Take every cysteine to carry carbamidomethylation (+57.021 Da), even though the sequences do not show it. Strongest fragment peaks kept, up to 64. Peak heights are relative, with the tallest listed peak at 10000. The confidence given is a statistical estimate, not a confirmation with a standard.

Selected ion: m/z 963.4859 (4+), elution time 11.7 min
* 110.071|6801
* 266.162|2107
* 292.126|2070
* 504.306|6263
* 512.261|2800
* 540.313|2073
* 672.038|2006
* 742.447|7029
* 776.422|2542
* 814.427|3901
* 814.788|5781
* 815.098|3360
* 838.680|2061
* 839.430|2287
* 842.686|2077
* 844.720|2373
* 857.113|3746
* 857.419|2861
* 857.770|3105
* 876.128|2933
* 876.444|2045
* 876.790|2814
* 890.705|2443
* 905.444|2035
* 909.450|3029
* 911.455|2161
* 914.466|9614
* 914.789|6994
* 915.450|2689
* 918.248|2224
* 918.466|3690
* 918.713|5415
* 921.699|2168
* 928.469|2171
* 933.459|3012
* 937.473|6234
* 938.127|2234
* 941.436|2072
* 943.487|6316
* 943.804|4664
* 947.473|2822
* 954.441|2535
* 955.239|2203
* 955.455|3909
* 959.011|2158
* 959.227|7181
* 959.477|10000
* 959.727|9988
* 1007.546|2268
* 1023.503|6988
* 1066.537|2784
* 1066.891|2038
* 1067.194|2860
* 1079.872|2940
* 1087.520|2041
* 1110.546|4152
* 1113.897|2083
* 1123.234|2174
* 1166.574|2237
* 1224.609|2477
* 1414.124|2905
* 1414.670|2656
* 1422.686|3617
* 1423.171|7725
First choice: HRVVIHHKGGKAHRGTQNPSQDQGN[+0.9840]SPSGKGISSQY (confidence 0.20); or HRVVIHHKGGKAHRGTQNPSQDQ[+0.9840]GNSPSGKGISSQY (confidence 0.20); or HRVVIHHKGGKAHRGTQNPSQ[+0.9840]DQGNSPSGKGISSQY (confidence 0.20); or HRVVIHHKGGKAHRGTQN[+0.9840]PSQDQGNSPSGKGISSQY (confidence 0.15)
Measured neutral mass: 3849.914 Da
Annotation under the best match: imm H (110.071); b8++ (504.306); y10++ (512.261); PSGKGI internal (540.313); b18+++ (672.038); b6 (742.447); b22+++ (814.427); y8 (839.430); b23+++ (857.113); b24+++ (876.128); b25+++ (914.466); b26+++ (943.487); precursor-NH3++++ (959.227); precursor-NH3++++ iso1 (959.477); precursor-NH3++++ iso2 (959.727); b18++ (1007.546); y10 (1023.503); b30+++ (1066.537); y11 (1110.546); b32+++ (1123.234); y28++ (1422.686)

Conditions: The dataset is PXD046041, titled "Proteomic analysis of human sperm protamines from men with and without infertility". Species: Homo sapiens. Recorded for this sample: material: sperm; extract: acid-extracted protamines, gel bands of protamine 1 and 2. For digestion, chymotrypsin was used. The peptides were measured on Orbitrap Fusion Lumos.